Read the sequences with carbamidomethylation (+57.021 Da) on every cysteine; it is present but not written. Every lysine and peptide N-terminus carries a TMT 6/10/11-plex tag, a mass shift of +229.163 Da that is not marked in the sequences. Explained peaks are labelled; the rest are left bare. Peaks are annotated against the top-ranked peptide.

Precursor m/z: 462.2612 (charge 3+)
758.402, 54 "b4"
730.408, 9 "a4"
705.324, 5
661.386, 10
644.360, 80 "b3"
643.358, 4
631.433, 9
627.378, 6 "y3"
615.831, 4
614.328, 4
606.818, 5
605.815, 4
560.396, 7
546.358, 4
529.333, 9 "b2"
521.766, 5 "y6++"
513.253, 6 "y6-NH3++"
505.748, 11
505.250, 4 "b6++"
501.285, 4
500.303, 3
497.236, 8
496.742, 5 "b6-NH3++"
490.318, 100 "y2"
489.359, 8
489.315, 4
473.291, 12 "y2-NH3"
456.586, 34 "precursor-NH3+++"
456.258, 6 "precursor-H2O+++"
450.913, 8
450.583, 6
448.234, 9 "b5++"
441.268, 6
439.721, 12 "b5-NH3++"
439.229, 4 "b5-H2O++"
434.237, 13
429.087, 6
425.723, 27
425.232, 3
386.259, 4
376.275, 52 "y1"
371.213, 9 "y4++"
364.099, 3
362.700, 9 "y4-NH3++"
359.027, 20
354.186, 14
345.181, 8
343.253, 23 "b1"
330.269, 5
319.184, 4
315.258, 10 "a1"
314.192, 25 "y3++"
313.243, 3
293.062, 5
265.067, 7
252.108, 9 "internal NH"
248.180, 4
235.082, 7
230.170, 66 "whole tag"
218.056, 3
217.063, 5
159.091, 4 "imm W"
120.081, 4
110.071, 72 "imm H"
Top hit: IWDNHNK (near certain)
Theoretical neutral mass: 1383.7665 Da
Mass error: -3.4 ppm
Cleavages seen: 6 of 6
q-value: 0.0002
Protein match: Complex III subunit 9 (CTHT_0056410, G0SC94)
Position in protein: 156-162
Organism: Chaetomium thermophilum
Observed mass: 1383.762 Da
Order taken from the database: none

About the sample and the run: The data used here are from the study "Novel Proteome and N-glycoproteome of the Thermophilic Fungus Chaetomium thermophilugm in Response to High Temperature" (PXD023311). Sample source (organism): Thermochaetoides thermophila. Recorded for this sample: strain: CGMCC 3.17990; material: mycelium; medium: CCM medium; time: 3 days growth; temperature: 30, 50 and 55 °C mixed in one TMT set; fraction: 9. The peptides come from proteins digested with trypsin. Mass spectrometer Q Exactive Plus, fragmentation HCD.